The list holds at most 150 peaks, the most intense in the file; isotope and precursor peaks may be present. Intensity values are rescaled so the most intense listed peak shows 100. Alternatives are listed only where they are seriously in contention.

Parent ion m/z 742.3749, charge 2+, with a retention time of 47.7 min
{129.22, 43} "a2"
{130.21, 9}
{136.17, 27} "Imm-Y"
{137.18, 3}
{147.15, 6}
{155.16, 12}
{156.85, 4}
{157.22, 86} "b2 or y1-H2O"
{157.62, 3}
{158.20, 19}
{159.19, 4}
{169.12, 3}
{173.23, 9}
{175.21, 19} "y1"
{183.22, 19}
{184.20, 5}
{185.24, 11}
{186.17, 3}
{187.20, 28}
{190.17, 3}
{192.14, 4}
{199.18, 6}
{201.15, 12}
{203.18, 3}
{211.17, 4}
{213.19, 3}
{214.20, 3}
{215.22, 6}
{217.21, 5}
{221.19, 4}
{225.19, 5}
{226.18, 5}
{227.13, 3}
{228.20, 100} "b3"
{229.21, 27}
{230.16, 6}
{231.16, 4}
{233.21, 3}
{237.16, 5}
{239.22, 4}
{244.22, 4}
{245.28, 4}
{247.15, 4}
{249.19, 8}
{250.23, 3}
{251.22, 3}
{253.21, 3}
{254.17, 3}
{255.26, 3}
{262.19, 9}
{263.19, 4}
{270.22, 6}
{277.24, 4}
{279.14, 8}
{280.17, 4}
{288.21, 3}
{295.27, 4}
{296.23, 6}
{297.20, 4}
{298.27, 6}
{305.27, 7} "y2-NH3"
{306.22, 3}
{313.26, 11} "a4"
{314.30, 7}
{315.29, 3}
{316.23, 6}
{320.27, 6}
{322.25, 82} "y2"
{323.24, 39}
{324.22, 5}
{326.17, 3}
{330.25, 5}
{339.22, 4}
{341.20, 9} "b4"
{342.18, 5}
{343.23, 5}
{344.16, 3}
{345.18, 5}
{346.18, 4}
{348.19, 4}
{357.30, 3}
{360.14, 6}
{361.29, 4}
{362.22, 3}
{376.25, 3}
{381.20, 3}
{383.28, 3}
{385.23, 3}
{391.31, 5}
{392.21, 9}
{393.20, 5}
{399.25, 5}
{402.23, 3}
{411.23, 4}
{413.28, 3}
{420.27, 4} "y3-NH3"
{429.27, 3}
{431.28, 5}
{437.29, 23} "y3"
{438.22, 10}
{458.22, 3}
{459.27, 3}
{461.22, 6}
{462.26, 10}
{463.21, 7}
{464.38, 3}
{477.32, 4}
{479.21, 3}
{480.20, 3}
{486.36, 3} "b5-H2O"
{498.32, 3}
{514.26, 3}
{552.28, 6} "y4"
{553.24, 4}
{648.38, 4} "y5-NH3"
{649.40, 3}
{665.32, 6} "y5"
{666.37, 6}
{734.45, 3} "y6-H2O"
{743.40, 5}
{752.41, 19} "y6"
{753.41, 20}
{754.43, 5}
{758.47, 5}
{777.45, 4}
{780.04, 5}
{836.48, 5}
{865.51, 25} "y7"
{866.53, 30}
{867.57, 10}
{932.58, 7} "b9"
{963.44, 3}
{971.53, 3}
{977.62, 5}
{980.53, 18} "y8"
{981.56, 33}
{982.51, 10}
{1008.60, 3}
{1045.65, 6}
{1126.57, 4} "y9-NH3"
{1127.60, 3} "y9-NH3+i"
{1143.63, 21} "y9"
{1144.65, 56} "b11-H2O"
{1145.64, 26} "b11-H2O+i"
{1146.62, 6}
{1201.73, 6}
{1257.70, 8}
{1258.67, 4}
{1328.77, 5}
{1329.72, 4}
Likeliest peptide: GVAIYDLSLDDFR
Est. probability: 99%
Modified residues: none | Molecular formula: C67H102N16O22 | Theoretical neutral mass: 1482.7355 Da | Intensity explained: 44% | Bond coverage: 10 of 12 | Neutral mass: 1482.735 Da | Cleavage: one end was not made by the enzyme | Residues the ladder does not order: G1-A3

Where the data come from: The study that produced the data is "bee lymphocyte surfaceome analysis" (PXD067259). Source organism: Apis mellifera. Sample conditions: material: hemocytes; extract: cell-surface tryptic shaving peptides. Proteins were digested with trypsin. The fragmentation method was HCD, and the measurements were made on Orbitrap Exploris 240. Fragment tolerance: 0.5 m/z.